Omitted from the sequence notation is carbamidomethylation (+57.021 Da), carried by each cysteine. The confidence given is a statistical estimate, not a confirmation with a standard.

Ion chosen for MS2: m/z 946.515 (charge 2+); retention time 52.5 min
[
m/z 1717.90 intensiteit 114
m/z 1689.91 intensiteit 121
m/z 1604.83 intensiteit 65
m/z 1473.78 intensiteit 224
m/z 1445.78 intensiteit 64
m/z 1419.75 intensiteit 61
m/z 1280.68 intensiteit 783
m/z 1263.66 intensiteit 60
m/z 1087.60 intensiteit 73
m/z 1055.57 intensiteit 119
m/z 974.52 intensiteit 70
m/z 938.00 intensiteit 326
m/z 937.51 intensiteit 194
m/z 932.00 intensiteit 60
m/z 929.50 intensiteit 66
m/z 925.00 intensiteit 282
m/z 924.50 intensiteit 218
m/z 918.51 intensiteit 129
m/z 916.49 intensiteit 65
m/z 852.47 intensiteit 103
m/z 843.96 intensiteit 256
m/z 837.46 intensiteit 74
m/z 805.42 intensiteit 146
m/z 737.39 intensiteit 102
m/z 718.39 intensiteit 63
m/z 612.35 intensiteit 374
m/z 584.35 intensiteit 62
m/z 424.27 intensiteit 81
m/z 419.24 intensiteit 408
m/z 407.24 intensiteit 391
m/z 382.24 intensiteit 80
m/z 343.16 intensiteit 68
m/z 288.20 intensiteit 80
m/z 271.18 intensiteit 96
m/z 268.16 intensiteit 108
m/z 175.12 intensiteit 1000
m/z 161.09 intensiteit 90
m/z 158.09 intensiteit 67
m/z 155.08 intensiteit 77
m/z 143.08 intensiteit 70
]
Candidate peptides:
1. STPGLRPQHLSGLEMIR (99%)
Elemental formula: C81H138N26O24S
Calculated mass: 1891.0098 Da
Matched intensity: 82%
Organism: Homo sapiens
Neutral mass: 1891.015 Da
Peak labels: y(1) = 175.12; y(2) = 288.20; y(3) = 419.24; y(6) = 718.39; y(7) = 805.42; y(8) = 918.51; y(9) = 1055.57; y(11) = 1280.68; y(15)^2+ = 852.47; b(4) = 343.16; b(6) = 612.35; b(8) = 837.46; b(9) = 974.52; b(10) = 1087.60; b(14) = 1473.78; b(14)^2+ = 737.39; b(15) = 1604.83; b(16) = 1717.90; y(1)-NH3 = 158.09; y(2)-NH3 = 271.18; y(11)-NH3 = 1263.66; y(12)-NH3 = 1419.75; y(15)-NH3^2+ = 843.96; a(2) = 161.09; a(6) = 584.35; a(14) = 1445.78; a(16) = 1689.91; parent-H2O^2+ = 937.51; parent-NH3^2+ = 938.00; int PG = 155.08; int PGL = 268.16; int PGLR = 424.27

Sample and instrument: Sample origin: Homo sapiens. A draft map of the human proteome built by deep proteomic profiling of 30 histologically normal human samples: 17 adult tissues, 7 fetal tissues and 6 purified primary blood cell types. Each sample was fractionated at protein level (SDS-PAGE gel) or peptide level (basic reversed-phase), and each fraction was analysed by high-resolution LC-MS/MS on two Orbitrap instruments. Conditions of this sample: clinical group: histologically normal; time: adult; material: rectum; extract: basic reversed-phase peptide fractionation; method: basic reversed-phase fractionation, LTQ Orbitrap Elite; fraction: 18. The digestion used trypsin. Fragmentation by HCD.